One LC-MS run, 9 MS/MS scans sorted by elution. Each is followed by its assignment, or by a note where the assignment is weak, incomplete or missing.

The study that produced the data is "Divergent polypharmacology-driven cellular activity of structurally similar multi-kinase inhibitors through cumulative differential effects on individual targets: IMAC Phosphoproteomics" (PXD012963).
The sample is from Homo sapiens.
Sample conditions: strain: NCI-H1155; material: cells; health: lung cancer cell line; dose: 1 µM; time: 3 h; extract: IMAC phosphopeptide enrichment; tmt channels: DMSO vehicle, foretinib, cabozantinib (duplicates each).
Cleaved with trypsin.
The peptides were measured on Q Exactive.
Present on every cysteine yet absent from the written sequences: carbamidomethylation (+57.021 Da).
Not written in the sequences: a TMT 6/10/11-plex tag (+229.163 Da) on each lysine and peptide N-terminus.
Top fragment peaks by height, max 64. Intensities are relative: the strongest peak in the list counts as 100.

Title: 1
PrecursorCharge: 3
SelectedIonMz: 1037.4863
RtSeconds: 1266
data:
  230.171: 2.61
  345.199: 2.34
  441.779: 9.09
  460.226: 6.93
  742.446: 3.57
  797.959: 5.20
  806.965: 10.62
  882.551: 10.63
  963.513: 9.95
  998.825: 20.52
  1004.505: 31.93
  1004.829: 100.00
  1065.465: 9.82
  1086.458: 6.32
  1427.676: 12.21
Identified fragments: 882.551 (y5); 441.779 (y5²⁺); 742.446 (y8²⁺); 806.965 (y9²⁺); 345.199 (b1); 460.226 (b2); 1086.458 (b8); 797.959 (y9-H2O²⁺); 963.513 (y12-H3PO4²⁺); 1065.465 (b15-H3PO4²⁺); 230.171 (whole tag)
Peptide: DDSHSAEDS[Phospho]EDEKEDHKNVR at M+1 (prob. 90%)
Mods: phosphorylation on S9; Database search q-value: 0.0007; Source protein: Nuclear ubiquitous casein and cyclin-dependent kinase substrate 1 (NUCKS1, Q9H1E3); Organism: Homo sapiens

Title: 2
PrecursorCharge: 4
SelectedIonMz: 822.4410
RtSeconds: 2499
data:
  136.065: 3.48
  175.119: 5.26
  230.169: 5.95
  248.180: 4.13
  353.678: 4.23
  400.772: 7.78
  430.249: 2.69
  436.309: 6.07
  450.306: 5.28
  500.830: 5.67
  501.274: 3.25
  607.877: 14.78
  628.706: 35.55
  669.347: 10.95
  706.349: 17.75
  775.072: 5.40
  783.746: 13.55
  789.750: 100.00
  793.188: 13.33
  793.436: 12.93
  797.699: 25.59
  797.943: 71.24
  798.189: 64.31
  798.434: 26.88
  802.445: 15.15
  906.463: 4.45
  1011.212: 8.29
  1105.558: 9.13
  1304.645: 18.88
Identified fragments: 175.119 (y1); 706.349 (y6); 353.678 (y6²⁺); 906.463 (y8); 1304.645 (y12); 400.772 (b3²⁺); 450.306 (b4²⁺); 500.830 (b5²⁺); 607.877 (b7²⁺); 230.169 (whole tag)
Peptide: KVNVTVDYIRPAS[Phospho]PATETVPAFSER at M+1 (prob. 65%) or KVNVTVDY[Phospho]IRPASPATETVPAFSER at M+1 (prob. 25%)
Source protein: Staphylococcal nuclease domain-containing protein 1 (SND1, Q7KZF4); Organism: Homo sapiens

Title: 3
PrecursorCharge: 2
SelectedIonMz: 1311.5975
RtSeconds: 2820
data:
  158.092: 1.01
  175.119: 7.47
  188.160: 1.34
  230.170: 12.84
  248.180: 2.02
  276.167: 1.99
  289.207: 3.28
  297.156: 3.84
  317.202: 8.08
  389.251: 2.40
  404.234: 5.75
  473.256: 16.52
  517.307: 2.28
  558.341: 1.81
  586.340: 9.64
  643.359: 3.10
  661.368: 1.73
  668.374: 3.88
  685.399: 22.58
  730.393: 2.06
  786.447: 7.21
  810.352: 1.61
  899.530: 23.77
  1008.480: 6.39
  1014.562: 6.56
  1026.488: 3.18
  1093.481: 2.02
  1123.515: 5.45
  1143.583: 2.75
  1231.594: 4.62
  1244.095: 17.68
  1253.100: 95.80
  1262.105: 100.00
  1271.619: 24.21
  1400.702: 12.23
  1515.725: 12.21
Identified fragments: 175.119 (y1); 276.167 (y2); 389.251 (y3); 517.307 (y4); 685.399 (y6); 786.447 (y7); 899.530 (y8); 1014.562 (y9); 1400.702 (y12); 1515.725 (y13); 317.202 (b1); 404.234 (b2); 158.092 (y1-NH3); 668.374 (y6-NH3); 473.256 (b3-H3PO4); 586.340 (b4-H3PO4); 643.359 (b5-H3PO4); 730.393 (b6-H3PO4); 810.352 (b6-H2O); 1008.480 (b8-H3PO4); 1123.515 (b9-H3PO4); 289.207 (a1); 1262.105 (parent-H3PO4²⁺); 297.156 (int(PAQ)); 230.170 (whole tag)
Peptide: SSS[Phospho]LGSYDDEQEDLTPAQLTR at M+1 (prob. 80%) or SSSLGS[Phospho]YDDEQEDLTPAQLTR at M+1 (prob. 15%)
Source protein: Protein FAM13A (FAM13A, O94988); Organism: Homo sapiens

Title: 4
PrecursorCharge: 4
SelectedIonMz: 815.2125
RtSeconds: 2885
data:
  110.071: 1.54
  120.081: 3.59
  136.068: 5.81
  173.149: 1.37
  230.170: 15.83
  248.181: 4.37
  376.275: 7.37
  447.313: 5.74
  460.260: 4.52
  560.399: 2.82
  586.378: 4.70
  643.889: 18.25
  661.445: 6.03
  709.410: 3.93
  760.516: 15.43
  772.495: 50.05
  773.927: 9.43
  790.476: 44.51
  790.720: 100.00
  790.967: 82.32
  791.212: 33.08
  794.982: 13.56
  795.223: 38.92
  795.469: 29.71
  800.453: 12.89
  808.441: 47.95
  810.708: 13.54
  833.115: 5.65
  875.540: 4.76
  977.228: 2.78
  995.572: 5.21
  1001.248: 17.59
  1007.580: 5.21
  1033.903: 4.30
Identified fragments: 376.275 (y1); 447.313 (y2); 560.399 (y3); 661.445 (y4); 760.516 (y5); 875.540 (y6); 772.495 (y10²⁺); 460.260 (b2); 586.378 (b7²⁺); 643.889 (b8²⁺); 709.410 (b9²⁺); 773.927 (b10²⁺); 833.115 (b16³⁺); 808.441 (b11-H3PO4²⁺); 810.708 (parent-NH3⁴⁺); 230.170 (whole tag)
Peptide: TEVALAKDMES[Phospho]PTKLDVTLAK at M+1 (prob. 99%)
Mods: phosphorylation on S11; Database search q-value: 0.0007; Source protein: Microtubule-associated protein 4 (MAP4, P27816); Organism: Homo sapiens

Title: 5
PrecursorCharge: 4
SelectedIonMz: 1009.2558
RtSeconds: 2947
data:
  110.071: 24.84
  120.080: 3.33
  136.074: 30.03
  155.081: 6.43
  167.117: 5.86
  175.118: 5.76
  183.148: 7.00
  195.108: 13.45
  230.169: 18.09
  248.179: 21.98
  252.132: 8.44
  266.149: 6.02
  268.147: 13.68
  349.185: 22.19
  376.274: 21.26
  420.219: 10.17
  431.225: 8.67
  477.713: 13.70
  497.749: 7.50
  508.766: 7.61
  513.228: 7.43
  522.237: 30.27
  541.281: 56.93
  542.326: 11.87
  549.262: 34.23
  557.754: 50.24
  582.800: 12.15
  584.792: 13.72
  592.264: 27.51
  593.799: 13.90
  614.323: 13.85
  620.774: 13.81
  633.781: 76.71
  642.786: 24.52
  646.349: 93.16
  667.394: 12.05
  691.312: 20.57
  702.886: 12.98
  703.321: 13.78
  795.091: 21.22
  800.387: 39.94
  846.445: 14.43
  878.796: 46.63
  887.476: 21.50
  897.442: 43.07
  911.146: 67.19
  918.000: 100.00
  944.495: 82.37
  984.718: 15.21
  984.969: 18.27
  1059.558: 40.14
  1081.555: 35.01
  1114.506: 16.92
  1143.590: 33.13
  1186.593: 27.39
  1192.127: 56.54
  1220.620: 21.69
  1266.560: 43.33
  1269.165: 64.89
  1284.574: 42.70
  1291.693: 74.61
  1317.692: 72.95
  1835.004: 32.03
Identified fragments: 376.274 (y1); 667.394 (y3); 887.476 (y5); 944.495 (y6); 1081.555 (y7); 541.281 (y7²⁺); 1291.693 (y9); 646.349 (y9²⁺); 702.886 (y10²⁺); 1835.004 (y14); 918.000 (y14²⁺); 1059.558 (y17²⁺); 1192.127 (y20²⁺); 795.091 (y20³⁺); 1269.165 (y22²⁺); 846.445 (y22³⁺); 1317.692 (y23²⁺); 878.796 (y23³⁺); 911.146 (y24³⁺); 522.237 (b8²⁺); 1114.506 (b9); 557.754 (b9²⁺); 542.326 (b3-H2O); 477.713 (b7-H2O²⁺); 513.228 (b8-H2O²⁺); 508.766 (b9-H3PO4²⁺); 592.264 (b10-H2O²⁺); 1284.574 (b11-H2O); 642.786 (b11-H2O²⁺); 691.312 (b12-H2O²⁺); 155.081 (int(PG)); 252.132 (int(PPG)); 266.149 (int(PPA)); 349.185 (int(PPPG)); 420.219 (int(PGPPA)); 431.225 (int(PLGY)); 549.262 (int(PPAPAD)); 110.071 (immonium H); 136.074 (immonium Y); 230.169 (whole tag)
Peptide: RSSSSS[Phospho]AAASTPPPGPPAPADPLGYLPLHGGYQYK at M+1 (prob. 25%) or RSSSS[Phospho]SAAASTPPPGPPAPADPLGYLPLHGGYQYK at M+1 (prob. 20%) or RSS[Phospho]SSSAAASTPPPGPPAPADPLGYLPLHGGYQYK at M+1 (prob. 15%) or RSSS[Phospho]SSAAASTPPPGPPAPADPLGYLPLHGGYQYK at M+1 (prob. 15%)

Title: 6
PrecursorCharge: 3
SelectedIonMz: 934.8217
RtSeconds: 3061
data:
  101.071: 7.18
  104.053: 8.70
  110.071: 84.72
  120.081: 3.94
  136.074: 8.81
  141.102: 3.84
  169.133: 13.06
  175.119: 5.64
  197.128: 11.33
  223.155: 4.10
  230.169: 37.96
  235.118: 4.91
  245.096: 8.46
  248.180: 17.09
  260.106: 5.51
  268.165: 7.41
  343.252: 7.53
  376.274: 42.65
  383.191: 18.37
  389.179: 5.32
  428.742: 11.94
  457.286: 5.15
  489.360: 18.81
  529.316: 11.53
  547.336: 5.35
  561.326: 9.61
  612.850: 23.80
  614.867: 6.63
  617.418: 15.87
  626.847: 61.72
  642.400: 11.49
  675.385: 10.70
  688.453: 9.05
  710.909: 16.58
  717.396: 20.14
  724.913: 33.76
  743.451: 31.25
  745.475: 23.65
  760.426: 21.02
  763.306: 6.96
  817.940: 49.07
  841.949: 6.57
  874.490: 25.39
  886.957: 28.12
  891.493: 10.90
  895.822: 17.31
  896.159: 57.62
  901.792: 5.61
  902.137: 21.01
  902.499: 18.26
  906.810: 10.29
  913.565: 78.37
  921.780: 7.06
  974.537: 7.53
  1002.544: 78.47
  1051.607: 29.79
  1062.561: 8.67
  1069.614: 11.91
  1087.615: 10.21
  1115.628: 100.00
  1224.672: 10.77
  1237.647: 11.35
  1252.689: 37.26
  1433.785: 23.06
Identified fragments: 376.274 (y1); 489.360 (y2); 617.418 (y3); 688.453 (y4); 745.475 (y5); 913.565 (y7); 457.286 (y7²⁺); 343.252 (b1); 529.316 (b3); 642.400 (b4); 743.451 (b5); 874.490 (b6); 1002.544 (b7); 1115.628 (b8); 1252.689 (b9); 626.847 (b9²⁺); 724.913 (b11²⁺); 760.426 (b12²⁺); 817.940 (b13²⁺); 1062.561 (y8-H2O); 1069.614 (y9-H3PO4); 169.133 (int(PV-CO)); 197.128 (int(PV)); 235.118 (int(HP)); 260.106 (int(MQ)); 268.165 (int(PVA)); 383.191 (int(PVAD)); 101.071 (immonium Q); 104.053 (immonium M); 110.071 (immonium H); 230.169 (whole tag)
Peptide: LGELTMQLHPVADSS[Phospho]PAGAQIK at M+1 (prob. 85%) or LGELTMQLHPVADS[Phospho]SPAGAQIK at M+1 (prob. 10%)
Mods: phosphorylation on S15; Source protein: Isoform 2 of BPTF-associated chromatin complex component 1 (BACC1, Q8IXM2-2); Organism: Homo sapiens

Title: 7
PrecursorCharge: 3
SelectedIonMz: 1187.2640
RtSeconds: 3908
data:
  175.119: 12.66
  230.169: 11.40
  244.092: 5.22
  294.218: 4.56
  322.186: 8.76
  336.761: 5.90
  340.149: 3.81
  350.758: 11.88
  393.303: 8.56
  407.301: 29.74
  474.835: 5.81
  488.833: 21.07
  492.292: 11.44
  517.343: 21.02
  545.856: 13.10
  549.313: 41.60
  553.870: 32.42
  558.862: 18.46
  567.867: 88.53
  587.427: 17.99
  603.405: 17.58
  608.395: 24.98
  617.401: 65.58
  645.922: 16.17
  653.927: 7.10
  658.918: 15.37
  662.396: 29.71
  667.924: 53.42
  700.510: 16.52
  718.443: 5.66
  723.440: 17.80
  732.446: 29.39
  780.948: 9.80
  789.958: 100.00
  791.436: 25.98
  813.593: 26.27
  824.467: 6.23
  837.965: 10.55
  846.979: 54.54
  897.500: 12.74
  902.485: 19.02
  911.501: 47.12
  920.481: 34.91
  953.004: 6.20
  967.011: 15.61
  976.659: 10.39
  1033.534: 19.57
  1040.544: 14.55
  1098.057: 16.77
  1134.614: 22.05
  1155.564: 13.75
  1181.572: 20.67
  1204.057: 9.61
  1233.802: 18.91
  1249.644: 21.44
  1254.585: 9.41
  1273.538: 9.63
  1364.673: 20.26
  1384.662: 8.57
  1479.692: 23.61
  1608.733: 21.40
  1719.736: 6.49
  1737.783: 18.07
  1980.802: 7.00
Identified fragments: 175.119 (y1); 322.186 (y2); 492.292 (y4); 549.313 (y5); 662.396 (y6); 791.436 (y7); 920.481 (y8); 1134.614 (y10); 1249.644 (y11); 1364.673 (y12); 1479.692 (y13); 1608.733 (y14); 1737.783 (y15); 587.427 (b1); 294.218 (b1²⁺); 700.510 (b2); 350.758 (b2²⁺); 813.593 (b3); 407.301 (b3²⁺); 976.659 (b4); 488.833 (b4²⁺); 517.343 (b5²⁺); 567.867 (b6²⁺); 1233.802 (b7); 617.401 (b7²⁺); 667.924 (b8²⁺); 732.446 (b9²⁺); 789.958 (b10²⁺); 846.979 (b11²⁺); 911.501 (b12²⁺); 1040.544 (b14²⁺); 1098.057 (b15²⁺); 1155.564 (b16²⁺); 1384.662 (b20²⁺); 558.862 (b6-H2O²⁺); 608.395 (b7-H2O²⁺); 658.918 (b8-H2O²⁺); 723.440 (b9-H2O²⁺); 780.948 (b10-H2O²⁺); 967.011 (b13-H2O²⁺); 244.092 (int(NE)); 230.169 (whole tag)
Peptide: KLIYGTVTEDNEEEDDDTLEELGGLFR at M+1 (prob. 99%)
Mods: only the fixed ones; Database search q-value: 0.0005; Source protein: Ribosome biogenesis protein BMS1 homolog (BMS1, Q14692); Organism: Homo sapiens

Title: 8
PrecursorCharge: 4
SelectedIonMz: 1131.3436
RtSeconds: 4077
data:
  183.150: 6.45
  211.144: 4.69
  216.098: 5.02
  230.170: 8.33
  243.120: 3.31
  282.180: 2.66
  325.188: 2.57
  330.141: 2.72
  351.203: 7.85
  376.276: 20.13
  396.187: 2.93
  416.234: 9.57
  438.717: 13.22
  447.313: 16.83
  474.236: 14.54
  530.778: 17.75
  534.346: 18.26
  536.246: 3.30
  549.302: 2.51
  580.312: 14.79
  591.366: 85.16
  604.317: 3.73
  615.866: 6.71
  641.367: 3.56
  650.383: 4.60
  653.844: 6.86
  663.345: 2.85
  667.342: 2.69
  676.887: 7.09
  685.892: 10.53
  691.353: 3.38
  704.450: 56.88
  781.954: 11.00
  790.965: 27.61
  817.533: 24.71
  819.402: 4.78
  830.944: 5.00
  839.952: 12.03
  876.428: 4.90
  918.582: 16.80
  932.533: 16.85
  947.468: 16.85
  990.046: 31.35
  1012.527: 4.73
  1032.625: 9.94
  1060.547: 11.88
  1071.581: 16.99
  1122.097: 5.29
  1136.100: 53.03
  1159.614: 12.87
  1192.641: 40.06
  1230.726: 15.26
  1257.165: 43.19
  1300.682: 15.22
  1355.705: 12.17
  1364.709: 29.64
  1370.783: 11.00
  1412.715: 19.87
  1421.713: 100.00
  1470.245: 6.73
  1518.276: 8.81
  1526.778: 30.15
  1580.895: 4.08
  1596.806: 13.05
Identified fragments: 376.276 (y1); 447.313 (y2); 534.346 (y3); 591.366 (y4); 704.450 (y5); 817.533 (y6); 918.582 (y7); 1032.625 (y8); 1230.726 (y10); 615.866 (y10²⁺); 839.952 (y14²⁺); 416.234 (b2); 604.317 (b4); 691.353 (b5); 819.402 (b6); 876.428 (b7); 947.468 (b8); 1060.547 (b9); 1159.614 (b10); 932.533 (b14²⁺); 990.046 (b15²⁺); 1071.581 (b16²⁺); 1136.100 (b17²⁺); 1192.641 (b18²⁺); 1257.165 (b19²⁺); 1300.682 (b20²⁺); 1364.709 (b21²⁺); 1470.245 (b23²⁺); 650.383 (y11-H3PO4²⁺); 1370.783 (y12-H3PO4); 685.892 (y12-H3PO4²⁺); 790.965 (y14-H3PO4²⁺); 830.944 (y14-H2O²⁺); 1355.705 (b21-H2O²⁺); 1412.715 (b22-H2O²⁺); 1518.276 (b24-NH3²⁺); 183.150 (int(PL-CO)); 211.144 (int(PL)); 216.098 (int(SQ)); 282.180 (int(PLA)); 325.188 (int(NPL)); 330.141 (int(SQN)); 230.170 (whole tag)
Peptide: ADTSSQGALVFLSKDYEIESQNPLAS[Phospho]PTNTLLGSAK at M+2 (prob. 98%)
Mods: phosphorylation on S26; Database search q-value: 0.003; Source protein: FMR1-interacting protein NUFIP2 (NUFIP2, Q7Z417); Organism: Homo sapiens

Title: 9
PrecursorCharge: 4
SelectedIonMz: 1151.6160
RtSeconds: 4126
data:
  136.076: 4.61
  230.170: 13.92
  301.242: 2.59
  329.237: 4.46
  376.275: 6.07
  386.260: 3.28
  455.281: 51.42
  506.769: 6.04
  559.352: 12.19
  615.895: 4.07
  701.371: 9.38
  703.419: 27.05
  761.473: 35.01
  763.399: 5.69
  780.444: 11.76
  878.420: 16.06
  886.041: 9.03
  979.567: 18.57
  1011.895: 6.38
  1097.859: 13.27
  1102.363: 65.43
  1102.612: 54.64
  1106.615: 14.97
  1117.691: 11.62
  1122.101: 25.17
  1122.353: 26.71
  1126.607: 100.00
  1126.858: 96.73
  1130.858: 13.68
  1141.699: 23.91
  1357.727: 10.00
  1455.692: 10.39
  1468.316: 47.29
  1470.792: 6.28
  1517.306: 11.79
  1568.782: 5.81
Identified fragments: 376.275 (y1); 703.419 (y4); 1117.691 (y6); 559.352 (y6²⁺); 615.895 (y7²⁺); 886.041 (y12²⁺); 1141.699 (y15²⁺); 761.473 (y15³⁺); 1011.895 (y22³⁺); 329.237 (b1); 386.260 (b2); 763.399 (b5); 878.420 (b6); 1455.692 (b11); 1568.782 (b12); 455.281 (b3-H3PO4); 780.444 (b6-H3PO4); 1357.727 (b11-H3PO4); 1470.792 (b12-H3PO4); 301.242 (a1); 1126.607 (parent-H3PO4⁴⁺); 136.076 (immonium Y); 230.170 (whole tag); 1126.858 (parent-H3PO4⁴⁺ 13C)
Peptide: VGS[Phospho]PLDYSLVDLPSTNGQS[Phospho]PGKAIENLIGKPTEK at M+2 (prob. 60%) or VGS[Phospho]PLDYSLVDLPS[Phospho]TNGQSPGKAIENLIGKPTEK at M+2 (prob. 15%) or VGS[Phospho]PLDYSLVDLPS[Phospho]TN[Deamidated]GQSPGKAIENLIGKPTEK at M+1 (prob. 10%) or VGS[Phospho]PLDYSLVDLPST[Phospho]NGQSPGKAIENLIGKPTEK at M+2 (prob. 5%)
Source protein: Remodeling and spacing factor 1 (RSF1, Q96T23); Organism: Homo sapiens